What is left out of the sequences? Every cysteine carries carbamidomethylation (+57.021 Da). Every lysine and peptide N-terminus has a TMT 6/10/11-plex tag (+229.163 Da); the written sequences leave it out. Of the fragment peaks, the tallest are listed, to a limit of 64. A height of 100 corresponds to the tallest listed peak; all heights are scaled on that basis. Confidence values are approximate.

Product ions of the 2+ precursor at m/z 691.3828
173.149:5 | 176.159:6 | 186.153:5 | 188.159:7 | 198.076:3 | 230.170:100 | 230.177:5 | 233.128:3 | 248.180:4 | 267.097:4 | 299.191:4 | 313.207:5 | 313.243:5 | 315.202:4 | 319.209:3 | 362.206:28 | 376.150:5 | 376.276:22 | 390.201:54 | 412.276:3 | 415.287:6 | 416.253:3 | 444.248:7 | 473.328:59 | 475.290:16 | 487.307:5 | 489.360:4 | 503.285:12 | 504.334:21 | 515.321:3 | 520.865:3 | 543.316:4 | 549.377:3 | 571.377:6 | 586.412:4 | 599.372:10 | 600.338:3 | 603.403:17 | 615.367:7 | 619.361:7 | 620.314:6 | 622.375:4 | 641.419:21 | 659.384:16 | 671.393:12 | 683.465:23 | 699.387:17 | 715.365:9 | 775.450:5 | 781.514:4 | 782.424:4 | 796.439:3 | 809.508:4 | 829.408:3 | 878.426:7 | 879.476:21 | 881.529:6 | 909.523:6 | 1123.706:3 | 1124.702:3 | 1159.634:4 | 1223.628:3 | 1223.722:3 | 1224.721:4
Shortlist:
  CIPYDQK, probability 0.50
  CLPYDQK, probability 0.50
I/L variants: identical fragment masses.
Observed mass: 1380.751 Da
Fragment assignments for the first candidate:
173.149:5 = ? | 176.159:6 = ? | 186.153:5 = ? | 188.159:7 = ? | 198.076:3 = ? | 230.170:100 = whole tag | 230.177:5 = ? | 233.128:3 = ? | 248.180:4 = ? | 267.097:4 = ? | 299.191:4 = ? | 313.207:5 = ? | 313.243:5 = ? | 315.202:4 = ? | 319.209:3 = ? | 362.206:28 = a1 | 376.150:5 = int PYD | 376.276:22 = y1 | 390.201:54 = b1 | 412.276:3 = ? | 415.287:6 = ? | 416.253:3 = ? | 444.248:7 = ? | 473.328:59 = ? | 475.290:16 = a2 | 487.307:5 = y2-NH3 | 489.360:4 = ? | 503.285:12 = b2 | 504.334:21 = y2 | 515.321:3 = ? | 520.865:3 = ? | 543.316:4 = ? | 549.377:3 = ? | 571.377:6 = ? | 586.412:4 = ? | 599.372:10 = ? | 600.338:3 = b3 | 603.403:17 = ? | 615.367:7 = ? | 619.361:7 = y3 | 620.314:6 = ? | 622.375:4 = ? | 641.419:21 = ? | 659.384:16 = ? | 671.393:12 = ? | 683.465:23 = ? | 699.387:17 = ? | 715.365:9 = ? | 775.450:5 = ? | 781.514:4 = ? | 782.424:4 = y4 | 796.439:3 = ? | 809.508:4 = ? | 829.408:3 = ? | 878.426:7 = b5 | 879.476:21 = y5 | 881.529:6 = ? | 909.523:6 = ? | 1123.706:3 = ? | 1124.702:3 = ? | 1159.634:4 = ? | 1223.628:3 = ? | 1223.722:3 = ? | 1224.721:4 = ?

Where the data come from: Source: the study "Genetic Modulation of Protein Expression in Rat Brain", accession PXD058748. This sample is of Rattus norvegicus origin. Sample details: material: whole brain. Enzyme used for proteolysis: trypsin. The measurements used Orbitrap Fusion as the mass spectrometer and HCD for fragmentation.